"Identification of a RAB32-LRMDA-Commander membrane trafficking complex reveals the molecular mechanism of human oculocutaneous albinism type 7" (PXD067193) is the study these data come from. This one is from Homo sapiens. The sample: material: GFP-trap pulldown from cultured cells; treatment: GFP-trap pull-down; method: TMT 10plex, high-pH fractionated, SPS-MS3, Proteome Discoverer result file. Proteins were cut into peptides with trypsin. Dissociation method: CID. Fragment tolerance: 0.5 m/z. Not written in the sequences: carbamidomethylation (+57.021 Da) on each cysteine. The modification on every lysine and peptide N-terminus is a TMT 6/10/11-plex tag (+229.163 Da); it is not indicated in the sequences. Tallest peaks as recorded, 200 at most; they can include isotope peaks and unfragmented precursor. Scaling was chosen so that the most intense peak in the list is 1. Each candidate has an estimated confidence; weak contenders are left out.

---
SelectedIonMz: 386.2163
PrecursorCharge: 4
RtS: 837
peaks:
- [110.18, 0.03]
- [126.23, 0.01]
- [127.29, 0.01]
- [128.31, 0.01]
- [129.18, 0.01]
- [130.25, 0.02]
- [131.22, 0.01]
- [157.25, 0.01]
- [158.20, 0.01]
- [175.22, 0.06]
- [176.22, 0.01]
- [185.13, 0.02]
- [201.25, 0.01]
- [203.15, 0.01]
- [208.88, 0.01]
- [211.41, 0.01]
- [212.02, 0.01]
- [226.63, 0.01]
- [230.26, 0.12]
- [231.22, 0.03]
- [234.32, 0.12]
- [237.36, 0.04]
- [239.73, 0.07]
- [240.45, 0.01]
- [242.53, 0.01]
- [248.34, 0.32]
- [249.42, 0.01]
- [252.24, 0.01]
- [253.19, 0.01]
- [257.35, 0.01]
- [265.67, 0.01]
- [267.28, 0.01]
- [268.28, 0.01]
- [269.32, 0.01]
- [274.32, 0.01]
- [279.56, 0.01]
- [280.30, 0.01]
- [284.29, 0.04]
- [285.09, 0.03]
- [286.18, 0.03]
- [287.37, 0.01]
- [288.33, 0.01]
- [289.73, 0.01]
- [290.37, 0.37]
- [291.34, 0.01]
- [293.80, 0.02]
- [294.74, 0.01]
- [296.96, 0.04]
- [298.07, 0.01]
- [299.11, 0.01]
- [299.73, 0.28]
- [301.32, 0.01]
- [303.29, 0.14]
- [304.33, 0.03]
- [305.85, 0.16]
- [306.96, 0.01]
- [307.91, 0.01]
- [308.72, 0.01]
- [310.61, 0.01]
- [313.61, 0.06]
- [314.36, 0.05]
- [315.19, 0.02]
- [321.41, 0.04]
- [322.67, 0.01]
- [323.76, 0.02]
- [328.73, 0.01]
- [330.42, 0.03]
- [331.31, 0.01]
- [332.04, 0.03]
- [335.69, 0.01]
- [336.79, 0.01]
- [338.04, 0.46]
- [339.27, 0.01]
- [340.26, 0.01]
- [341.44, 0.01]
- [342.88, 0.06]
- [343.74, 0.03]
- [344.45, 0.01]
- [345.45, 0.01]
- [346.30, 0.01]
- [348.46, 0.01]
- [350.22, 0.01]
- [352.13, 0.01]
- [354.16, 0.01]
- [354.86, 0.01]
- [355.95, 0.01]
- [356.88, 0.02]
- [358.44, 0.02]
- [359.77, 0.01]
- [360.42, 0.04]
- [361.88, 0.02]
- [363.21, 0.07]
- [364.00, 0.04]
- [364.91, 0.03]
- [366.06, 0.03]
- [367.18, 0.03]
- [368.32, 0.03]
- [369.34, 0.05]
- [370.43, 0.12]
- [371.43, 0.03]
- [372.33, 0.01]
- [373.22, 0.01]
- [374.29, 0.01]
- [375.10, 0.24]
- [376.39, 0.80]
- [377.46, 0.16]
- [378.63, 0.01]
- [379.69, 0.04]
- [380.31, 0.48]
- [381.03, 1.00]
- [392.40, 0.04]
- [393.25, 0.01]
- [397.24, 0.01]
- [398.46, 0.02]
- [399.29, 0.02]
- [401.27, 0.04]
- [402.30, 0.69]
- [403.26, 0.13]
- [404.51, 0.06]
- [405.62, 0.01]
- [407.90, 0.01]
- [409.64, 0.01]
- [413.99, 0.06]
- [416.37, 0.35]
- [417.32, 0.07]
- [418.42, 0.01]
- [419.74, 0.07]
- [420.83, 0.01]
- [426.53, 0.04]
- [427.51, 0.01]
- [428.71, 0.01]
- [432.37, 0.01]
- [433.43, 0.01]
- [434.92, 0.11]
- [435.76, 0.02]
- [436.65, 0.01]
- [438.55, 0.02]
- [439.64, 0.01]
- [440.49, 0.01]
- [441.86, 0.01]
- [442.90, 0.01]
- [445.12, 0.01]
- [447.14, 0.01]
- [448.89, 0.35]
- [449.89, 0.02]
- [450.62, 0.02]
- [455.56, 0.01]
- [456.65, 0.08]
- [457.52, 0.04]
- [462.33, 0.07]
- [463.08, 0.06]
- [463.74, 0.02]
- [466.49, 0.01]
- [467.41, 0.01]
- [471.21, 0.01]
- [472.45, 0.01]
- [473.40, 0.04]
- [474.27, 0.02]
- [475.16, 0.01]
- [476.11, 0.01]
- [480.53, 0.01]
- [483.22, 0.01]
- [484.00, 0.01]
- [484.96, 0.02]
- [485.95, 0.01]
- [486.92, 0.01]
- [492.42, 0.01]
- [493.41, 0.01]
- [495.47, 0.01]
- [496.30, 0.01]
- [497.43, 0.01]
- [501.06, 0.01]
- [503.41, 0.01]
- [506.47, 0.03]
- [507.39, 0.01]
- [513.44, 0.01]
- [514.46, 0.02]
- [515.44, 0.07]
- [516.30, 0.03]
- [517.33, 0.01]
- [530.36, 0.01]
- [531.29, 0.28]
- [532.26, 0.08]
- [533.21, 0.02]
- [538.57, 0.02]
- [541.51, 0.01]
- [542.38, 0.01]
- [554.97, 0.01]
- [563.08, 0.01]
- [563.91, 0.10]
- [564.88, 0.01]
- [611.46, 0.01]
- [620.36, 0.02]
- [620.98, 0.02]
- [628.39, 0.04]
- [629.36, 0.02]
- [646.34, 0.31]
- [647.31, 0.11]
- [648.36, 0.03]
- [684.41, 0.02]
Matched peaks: 175.22 [y1 +R], 303.29 [y2 +Q], 416.37 [y3 +L], 531.29 [y4 +D], 646.34 [y5 +D], 381.03 [y7(3+) +KH], 402.30 [b2 +GD], 380.31 [b3(2+) +K], 448.89 [b4(2+) +H], 299.73 [b4(3+)], 338.04 [b5(3+) +D], 563.91 [b6(2+) +D], 376.39 [b6(3+)], 110.18 [imm(H)], 403.26 [b2 M+1], 417.32 [y3 M+1], 532.26 [y4 M+1], 647.31 [y5 M+1]
Peptide: GDKHDDLQR
Estimated probability: 0.99
Formula: C59[13C]8H110N18[15N]2O21
Calculated monoisotopic mass: 1540.8363 Da
Precursor mass error: -0.2 ppm
Neutral mass: 1540.836 Da
Order taken from the database: G1-D2